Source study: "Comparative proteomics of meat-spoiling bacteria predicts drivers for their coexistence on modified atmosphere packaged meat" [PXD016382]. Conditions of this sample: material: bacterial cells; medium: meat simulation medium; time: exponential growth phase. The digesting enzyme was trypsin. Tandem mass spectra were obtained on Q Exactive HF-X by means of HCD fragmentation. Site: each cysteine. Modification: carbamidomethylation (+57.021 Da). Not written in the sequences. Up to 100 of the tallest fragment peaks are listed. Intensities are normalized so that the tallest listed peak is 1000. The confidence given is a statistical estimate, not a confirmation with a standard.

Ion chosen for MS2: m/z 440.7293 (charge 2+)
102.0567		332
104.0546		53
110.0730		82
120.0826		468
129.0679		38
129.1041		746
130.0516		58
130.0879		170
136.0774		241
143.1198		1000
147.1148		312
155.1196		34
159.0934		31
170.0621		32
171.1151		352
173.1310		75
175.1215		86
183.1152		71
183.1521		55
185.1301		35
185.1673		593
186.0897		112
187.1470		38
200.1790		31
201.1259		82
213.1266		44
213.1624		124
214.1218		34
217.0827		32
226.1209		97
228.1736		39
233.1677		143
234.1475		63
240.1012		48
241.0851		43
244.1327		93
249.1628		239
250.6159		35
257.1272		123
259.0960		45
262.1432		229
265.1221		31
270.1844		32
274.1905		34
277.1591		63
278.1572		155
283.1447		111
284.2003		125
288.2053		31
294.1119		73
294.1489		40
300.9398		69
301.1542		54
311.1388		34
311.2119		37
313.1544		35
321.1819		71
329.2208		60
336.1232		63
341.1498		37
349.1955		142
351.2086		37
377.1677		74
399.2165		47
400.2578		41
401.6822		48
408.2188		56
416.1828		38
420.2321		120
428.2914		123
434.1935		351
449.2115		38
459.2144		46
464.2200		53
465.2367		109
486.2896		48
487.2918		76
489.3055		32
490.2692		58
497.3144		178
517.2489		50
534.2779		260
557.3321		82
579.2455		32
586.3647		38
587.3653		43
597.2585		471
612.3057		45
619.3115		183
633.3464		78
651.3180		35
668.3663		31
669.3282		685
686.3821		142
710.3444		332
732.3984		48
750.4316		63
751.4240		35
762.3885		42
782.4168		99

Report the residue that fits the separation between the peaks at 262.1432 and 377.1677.
The gap equals 115.0245 and corresponds to aspartate (D), which has a residue mass of 115.0269.

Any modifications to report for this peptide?
No, there is none to report.

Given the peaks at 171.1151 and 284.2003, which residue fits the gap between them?
Observed difference: 113.0852. Matching residue: leucine or isoleucine (L/I). Residue mass: 113.0841.

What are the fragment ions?
262.1432: y2, 377.1677: y3, 434.1935: y4, 597.2585: y5, 710.3444: y6, 171.1151: b2, 284.2003: b3, 619.3115: b6, 244.1327: y2-H2O, 416.1828: y4-H2O, 579.2455: y5-H2O, 143.1198: a2, 301.1542: internal GDK, 336.1232: internal YGD, 449.2115: internal LYGD, 464.2200: internal YGDK, 136.0774: Imm-Y

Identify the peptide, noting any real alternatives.
#1 GILYGDKD (near certain, 99%)
Apparently also in the isolation window: KVTVEEVNAAMK, 3+, precursor 440.25. Ions: 147.1148: y1, 228.1736: b2, 278.1572: y2, 329.2208: b3, 349.1955: y3, 420.2321: y4, 428.2914: b4, 534.2779: y5, 557.3321: b5, 633.3464: y6, 686.3821: b6, 762.3885: y7